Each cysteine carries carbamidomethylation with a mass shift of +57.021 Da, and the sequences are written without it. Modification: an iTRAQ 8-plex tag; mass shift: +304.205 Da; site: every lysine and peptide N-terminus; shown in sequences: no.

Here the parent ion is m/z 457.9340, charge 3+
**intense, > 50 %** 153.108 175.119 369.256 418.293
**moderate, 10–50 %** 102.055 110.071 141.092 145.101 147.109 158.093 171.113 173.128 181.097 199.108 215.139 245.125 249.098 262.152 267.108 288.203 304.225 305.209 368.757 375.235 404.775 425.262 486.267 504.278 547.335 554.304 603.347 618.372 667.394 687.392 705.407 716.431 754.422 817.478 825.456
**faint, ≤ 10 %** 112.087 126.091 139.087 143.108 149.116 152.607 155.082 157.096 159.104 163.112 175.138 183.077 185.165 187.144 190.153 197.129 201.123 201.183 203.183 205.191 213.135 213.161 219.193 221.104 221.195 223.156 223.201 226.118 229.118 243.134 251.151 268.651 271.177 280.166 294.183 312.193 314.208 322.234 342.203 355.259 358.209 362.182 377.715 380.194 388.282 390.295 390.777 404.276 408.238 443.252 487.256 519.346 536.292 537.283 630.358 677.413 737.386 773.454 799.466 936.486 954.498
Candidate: LEASIEHLR
Estimated confidence: firm, 99%
Precursor error: -1.7 ppm
Intensity explained: 39%
Bond coverage: 8 of 8
Protein match: IQ motif containing GTPase activating protein 2 (IQGAP2, A0A452FGP1)
Species: Capra hircus
Stretches of unproven order: none
Peak assignments: 102.055 -> E immonium; 110.071 -> H immonium; 112.087 -> R-NH3 immonium; 158.093 -> y1-NH3; 175.119 -> y1; 213.135 -> y3²⁺; 268.651 -> y4-H2O²⁺; 271.177 -> y2-NH3; 288.203 -> y2; 362.182 -> int. IEH-H2O; 377.715 -> y6²⁺; 380.194 -> int. IEH; 390.295 -> a1; 408.238 -> y3-NH3; 418.293 -> b1; 425.262 -> y3; 519.346 -> a2; 536.292 -> y4-H2O; 537.283 -> y4-NH3; 547.335 -> b2; 554.304 -> y4; 618.372 -> b3; 667.394 -> y5; 677.413 -> a4; 687.392 -> b4-H2O; 705.407 -> b4; 737.386 -> y6-NH3; 754.422 -> y6; 825.456 -> y7; 936.486 -> y8-H2O; 954.498 -> y8

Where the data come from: Biological source: Capra hircus. Conditions of this sample: strain: Anhui white goat; material: ovary; itraq mix: prepubertal and pubertal ovaries. The enzyme used for digestion was trypsin. Spectra were acquired on Q Exactive HF.